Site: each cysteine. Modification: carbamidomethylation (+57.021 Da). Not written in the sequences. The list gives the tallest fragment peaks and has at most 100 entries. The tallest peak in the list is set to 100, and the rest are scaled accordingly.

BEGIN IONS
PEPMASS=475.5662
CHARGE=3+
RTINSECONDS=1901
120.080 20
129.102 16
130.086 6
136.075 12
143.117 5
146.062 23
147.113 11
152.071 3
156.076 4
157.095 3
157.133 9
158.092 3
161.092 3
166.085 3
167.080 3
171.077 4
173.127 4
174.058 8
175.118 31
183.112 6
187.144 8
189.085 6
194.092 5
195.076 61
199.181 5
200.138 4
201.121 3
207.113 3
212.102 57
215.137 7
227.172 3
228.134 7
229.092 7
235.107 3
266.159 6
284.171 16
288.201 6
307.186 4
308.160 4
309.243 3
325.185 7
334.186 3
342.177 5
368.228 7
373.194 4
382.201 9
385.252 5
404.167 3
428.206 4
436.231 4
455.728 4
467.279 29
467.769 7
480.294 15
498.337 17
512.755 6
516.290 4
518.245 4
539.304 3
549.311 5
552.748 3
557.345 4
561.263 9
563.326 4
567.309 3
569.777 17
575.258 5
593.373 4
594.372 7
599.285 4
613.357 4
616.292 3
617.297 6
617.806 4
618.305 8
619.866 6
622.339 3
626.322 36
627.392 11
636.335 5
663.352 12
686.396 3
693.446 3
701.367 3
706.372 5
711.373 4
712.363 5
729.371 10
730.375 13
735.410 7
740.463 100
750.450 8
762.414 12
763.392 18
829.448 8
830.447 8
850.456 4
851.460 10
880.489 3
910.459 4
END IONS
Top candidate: [Acetyl]-MLNNFHSVQHR [near certain]
Elemental formula: C61H93N21O17S; Mass error: -0.8 ppm; From protein: poly(A)-specific ribonuclease (ccr-4, Q9U1P4); Location: 1-11
Marked peaks: 120.08 [Imm-F]; 146.06 [a_1]; 158.09 [y_1-NH3]; 174.06 [b_1]; 175.12 [y_1]; 342.18 [internal LNN]; 382.20 [y_6 2+]; 512.76 [y_8 2+]; 539.30 [y_4]; 561.26 [y_9-NH3 2+]; 569.78 [y_9 2+]; 617.81 [y_10-NH3 2+]; 626.32 [y_10 2+]; 763.39 [y_6]; 910.46 [y_7]

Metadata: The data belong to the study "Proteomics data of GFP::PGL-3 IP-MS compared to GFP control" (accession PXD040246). The sample material stems from Caenorhabditis elegans. Experimental condition: material: embryos; treatment: heat stress (26 °C); extract: GFP-Trap immunoprecipitation. enzyme=trypsin. Fragment spectra were generated by HCD and measured on Orbitrap Exploris 480.